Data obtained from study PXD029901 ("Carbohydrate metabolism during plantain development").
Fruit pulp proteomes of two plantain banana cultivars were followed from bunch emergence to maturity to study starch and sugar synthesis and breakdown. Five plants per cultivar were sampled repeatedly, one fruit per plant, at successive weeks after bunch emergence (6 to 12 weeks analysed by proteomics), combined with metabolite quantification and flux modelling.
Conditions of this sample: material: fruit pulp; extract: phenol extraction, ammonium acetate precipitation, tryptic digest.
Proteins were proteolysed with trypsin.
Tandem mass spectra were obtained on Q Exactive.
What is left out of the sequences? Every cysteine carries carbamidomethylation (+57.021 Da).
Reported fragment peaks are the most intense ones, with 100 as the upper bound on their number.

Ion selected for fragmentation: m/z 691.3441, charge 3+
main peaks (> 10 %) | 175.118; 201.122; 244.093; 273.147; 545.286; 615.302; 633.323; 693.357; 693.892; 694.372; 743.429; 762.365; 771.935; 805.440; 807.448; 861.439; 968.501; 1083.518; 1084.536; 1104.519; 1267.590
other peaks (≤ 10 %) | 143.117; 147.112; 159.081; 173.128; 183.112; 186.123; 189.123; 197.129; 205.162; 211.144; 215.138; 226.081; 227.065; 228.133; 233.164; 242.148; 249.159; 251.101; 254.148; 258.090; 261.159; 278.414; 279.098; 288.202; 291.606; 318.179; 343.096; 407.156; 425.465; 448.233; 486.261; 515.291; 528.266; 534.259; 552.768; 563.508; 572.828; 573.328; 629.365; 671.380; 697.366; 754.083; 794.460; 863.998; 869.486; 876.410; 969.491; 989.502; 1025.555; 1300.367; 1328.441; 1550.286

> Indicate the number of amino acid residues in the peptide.
Its length is 16 residues.

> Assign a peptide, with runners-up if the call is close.
DLKEEFVQDYIFPCLR
Probability: 99%

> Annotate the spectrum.
y1 = 175.118, y2 = 288.202, y3 = 448.233, y4 = 545.286, y4^2+ = 273.147, y6 = 805.440, y7 = 968.501, y8 = 1083.518, b4 = 486.261, b5 = 615.302, b6 = 762.365, b7 = 861.439, b8 = 989.502, b9 = 1104.519, b9^2+ = 552.768, b10 = 1267.590, y4-17 = 528.266, a2 = 201.122, internal VQ = 228.133, internal IF-28 = 233.164, internal QD = 244.093, internal DY-28 = 251.101, internal PC = 258.090, internal IF = 261.159, internal DY = 279.098, internal QDY = 407.156, internal KEEF = 534.259

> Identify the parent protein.
argininosuccinate synthase (GSMUA_77580.1, A0A804I5U4, Musa acuminata), residues 113 to 128.

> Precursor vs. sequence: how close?
Taking 691.3434 as the calculated m/z, the error equals +1.0 ppm.